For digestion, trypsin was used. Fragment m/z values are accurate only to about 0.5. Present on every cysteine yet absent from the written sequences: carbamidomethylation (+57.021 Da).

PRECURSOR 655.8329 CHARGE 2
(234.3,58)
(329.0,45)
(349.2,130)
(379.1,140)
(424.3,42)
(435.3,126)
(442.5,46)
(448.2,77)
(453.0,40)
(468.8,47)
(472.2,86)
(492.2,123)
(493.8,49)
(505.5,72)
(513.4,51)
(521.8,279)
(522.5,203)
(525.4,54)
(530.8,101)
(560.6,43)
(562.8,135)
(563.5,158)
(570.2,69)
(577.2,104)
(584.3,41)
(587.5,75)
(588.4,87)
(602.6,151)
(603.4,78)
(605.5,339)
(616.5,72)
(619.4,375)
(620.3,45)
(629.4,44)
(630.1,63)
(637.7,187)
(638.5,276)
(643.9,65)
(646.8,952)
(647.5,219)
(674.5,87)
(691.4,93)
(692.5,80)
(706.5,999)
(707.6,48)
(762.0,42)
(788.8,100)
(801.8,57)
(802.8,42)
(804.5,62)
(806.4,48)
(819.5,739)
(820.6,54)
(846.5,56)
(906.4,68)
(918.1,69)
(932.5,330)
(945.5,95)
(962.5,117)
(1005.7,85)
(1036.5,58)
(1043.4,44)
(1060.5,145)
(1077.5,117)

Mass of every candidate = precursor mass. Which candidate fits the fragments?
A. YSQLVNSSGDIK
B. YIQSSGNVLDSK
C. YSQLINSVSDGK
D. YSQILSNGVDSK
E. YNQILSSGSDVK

The answer is D.

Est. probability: 99%
Ions assigned: 706.5 y7, 646.8 p-H2O²⁺, 819.5 y8, 619.4 y6, 605.5 b5, 932.5 y9, 1060.5 y10 or b10-NH3, 379.1 b3, 349.2 y3, 492.2 b4, 1077.5 b10, 962.5 b9, 577.2 a5, 530.8 y10²⁺, 945.5 b9-NH3, 588.4 b5-NH3, 448.2 y4, 587.5 b5-H2O, 505.5 y5, 234.3 y2, 846.5 b8-NH3, 820.6 y8 iso1, 806.4 b7, 707.6 y7 iso1, 620.3 y6 iso1